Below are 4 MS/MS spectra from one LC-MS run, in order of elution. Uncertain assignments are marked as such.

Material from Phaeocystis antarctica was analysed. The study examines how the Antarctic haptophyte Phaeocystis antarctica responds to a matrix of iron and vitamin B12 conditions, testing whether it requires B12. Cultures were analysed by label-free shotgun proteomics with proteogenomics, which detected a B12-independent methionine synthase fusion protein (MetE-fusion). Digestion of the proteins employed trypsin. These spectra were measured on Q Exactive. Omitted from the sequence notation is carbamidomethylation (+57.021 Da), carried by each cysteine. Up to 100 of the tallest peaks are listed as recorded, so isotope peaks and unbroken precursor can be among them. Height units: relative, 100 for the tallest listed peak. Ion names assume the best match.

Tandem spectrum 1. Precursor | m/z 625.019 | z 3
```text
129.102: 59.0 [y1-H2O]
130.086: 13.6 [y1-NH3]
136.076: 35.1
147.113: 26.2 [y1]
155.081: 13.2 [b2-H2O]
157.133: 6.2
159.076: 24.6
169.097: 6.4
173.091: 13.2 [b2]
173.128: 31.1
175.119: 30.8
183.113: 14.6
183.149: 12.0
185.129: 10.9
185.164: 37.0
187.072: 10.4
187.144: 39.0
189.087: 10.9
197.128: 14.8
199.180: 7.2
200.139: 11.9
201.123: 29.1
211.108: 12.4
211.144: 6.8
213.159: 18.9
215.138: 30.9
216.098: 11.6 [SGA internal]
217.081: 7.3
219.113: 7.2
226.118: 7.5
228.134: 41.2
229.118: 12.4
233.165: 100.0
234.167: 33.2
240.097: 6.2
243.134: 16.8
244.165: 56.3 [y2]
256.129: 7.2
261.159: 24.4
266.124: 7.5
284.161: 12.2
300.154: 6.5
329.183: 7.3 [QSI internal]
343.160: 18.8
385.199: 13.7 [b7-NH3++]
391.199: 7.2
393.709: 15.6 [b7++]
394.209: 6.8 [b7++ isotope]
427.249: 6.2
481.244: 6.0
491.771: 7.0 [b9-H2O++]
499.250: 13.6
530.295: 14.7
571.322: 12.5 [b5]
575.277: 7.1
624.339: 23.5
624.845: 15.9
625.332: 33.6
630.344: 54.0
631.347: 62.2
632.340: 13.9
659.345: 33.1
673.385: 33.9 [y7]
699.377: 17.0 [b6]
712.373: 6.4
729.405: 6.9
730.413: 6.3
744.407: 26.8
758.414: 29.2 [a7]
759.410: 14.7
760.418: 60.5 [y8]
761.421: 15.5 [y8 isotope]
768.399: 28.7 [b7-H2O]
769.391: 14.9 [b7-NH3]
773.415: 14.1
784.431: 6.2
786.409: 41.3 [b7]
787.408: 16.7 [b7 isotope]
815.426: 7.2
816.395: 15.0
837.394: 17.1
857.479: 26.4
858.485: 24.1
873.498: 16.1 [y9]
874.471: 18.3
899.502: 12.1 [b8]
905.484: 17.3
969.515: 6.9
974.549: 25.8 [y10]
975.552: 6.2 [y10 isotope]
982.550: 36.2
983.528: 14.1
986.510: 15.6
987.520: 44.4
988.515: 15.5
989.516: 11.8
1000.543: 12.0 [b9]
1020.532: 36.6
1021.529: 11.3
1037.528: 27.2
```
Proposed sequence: ATNK[Dimethyl]QQSITISGASTLPK (80%); none of these (20%)

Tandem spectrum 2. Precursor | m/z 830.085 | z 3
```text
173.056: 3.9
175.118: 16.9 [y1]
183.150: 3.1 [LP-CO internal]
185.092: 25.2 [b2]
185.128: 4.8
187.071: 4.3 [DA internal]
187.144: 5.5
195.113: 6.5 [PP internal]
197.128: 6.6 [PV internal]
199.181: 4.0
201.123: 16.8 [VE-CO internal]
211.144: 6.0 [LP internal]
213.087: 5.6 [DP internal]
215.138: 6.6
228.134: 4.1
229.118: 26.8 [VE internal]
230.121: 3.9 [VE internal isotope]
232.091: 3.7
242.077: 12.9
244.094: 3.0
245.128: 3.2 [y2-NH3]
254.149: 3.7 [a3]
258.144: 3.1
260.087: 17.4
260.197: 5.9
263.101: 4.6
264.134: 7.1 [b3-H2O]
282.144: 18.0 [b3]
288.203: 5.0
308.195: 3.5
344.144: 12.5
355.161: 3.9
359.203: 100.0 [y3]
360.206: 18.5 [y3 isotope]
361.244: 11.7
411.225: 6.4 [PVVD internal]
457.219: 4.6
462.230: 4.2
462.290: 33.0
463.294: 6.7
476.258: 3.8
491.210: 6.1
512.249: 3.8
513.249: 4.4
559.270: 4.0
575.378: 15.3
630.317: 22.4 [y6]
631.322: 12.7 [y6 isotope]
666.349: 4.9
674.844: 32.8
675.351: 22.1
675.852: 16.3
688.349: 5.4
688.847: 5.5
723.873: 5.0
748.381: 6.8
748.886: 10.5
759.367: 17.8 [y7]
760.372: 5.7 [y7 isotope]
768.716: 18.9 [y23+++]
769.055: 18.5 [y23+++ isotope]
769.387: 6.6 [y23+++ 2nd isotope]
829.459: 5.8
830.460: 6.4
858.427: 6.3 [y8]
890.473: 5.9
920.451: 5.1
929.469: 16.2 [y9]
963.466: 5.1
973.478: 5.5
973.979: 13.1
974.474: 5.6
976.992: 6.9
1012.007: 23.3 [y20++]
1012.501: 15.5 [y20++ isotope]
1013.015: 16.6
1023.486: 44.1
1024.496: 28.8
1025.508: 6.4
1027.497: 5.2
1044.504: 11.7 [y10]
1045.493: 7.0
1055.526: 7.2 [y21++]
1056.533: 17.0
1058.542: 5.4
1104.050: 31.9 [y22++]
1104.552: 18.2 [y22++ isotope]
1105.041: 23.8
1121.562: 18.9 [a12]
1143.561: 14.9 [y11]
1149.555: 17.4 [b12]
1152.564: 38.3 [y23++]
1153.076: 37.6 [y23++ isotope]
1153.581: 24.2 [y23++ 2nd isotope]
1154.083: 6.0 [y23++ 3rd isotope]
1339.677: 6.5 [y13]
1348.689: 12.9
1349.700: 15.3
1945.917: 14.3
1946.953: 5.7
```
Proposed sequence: SPPPSPPPAEGLPVVDAVEGVDPSR and a sodium ion in place of a proton (+21.982 Da), position not fixed by the fragments (90%)

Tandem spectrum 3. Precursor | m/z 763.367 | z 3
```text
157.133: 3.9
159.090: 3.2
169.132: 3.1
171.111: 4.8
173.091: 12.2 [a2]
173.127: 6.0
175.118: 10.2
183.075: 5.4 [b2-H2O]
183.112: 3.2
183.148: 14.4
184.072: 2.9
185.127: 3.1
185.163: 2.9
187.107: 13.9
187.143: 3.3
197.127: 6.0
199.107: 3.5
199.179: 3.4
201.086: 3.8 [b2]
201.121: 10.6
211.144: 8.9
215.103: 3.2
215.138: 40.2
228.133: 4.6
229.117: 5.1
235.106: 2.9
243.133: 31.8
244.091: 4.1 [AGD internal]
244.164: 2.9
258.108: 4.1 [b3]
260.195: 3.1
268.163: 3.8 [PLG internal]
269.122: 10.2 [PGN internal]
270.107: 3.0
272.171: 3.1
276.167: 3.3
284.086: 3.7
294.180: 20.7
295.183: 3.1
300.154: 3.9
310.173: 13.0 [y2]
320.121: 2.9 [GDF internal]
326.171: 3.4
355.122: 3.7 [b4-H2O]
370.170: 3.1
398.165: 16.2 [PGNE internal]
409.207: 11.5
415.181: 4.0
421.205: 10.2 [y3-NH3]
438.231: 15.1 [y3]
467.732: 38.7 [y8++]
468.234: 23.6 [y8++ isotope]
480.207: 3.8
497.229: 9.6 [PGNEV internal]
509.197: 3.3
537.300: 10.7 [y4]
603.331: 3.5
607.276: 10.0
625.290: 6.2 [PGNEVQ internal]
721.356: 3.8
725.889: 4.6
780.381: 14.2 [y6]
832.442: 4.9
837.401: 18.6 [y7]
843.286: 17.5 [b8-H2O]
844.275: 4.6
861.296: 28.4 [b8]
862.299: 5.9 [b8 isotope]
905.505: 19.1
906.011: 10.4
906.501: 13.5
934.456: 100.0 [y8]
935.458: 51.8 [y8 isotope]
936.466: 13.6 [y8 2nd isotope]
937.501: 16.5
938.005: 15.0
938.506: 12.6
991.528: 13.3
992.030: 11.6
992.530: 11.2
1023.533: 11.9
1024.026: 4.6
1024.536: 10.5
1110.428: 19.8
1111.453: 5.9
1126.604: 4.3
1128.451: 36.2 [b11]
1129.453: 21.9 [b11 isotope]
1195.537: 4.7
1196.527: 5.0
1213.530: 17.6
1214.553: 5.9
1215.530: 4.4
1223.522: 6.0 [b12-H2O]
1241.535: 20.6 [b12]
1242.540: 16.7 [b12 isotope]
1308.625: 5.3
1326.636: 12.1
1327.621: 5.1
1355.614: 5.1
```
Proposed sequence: EAGDFGFDPLGLLPGNEVQYK + a sodium ion in place of a proton (+21.982 Da) (site open) (90%)

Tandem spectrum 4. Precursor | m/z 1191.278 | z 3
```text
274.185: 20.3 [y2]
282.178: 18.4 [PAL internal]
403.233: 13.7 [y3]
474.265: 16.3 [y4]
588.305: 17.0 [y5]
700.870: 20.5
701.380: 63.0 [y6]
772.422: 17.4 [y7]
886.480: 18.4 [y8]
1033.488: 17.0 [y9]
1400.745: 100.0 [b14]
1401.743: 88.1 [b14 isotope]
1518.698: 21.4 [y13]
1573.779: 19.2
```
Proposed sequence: GLEAPALLTNGVYTPLAGQSVEQEVM[Oxidation]NALNAEVR selected as M+1 (85%); none of these (15%)